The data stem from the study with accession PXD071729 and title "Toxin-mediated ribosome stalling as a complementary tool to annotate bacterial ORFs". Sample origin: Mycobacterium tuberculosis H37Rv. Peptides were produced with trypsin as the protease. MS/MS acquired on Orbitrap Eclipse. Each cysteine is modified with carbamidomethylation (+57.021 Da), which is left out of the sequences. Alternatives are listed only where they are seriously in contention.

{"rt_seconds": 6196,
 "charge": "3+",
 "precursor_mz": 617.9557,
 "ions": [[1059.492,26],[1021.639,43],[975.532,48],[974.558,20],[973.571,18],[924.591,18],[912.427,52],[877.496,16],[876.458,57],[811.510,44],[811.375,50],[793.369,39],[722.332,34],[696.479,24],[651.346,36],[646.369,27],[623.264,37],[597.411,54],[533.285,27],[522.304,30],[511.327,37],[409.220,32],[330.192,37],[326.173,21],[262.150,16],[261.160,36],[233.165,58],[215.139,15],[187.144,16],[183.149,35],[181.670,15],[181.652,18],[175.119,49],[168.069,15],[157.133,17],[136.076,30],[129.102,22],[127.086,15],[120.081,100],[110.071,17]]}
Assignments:
ion	m/z
immonium H	110.07
immonium F	120.08
y1	175.12
internal LF-CO	233.17
internal LF	261.16
y2	262.15
y5++	326.17
y3	409.22
y4	522.30
b6	623.26
y5	651.35
b7	722.33
b8	793.37
y6	811.38
y7	912.43
y8	1059.49
Putative peptide: MHGPAEVAFTCELFSR (near certain)
Monoisotopic mass: 1850.8444 Da
Precursor error: +0.5 ppm
Bonds covered: 10 of 15
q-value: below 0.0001
Protein match: Malate synthase G (glcB, P9WK17)
Organism: Mycobacterium tuberculosis
Observed mass: 1850.845 Da
Probable second peptide in the scan: ITPIDVPLIVR, 2+, precursor 618.39. Ions: b2 215.14, y5 597.41, y6 696.48, y7 811.51, y8 924.59, y9 1021.64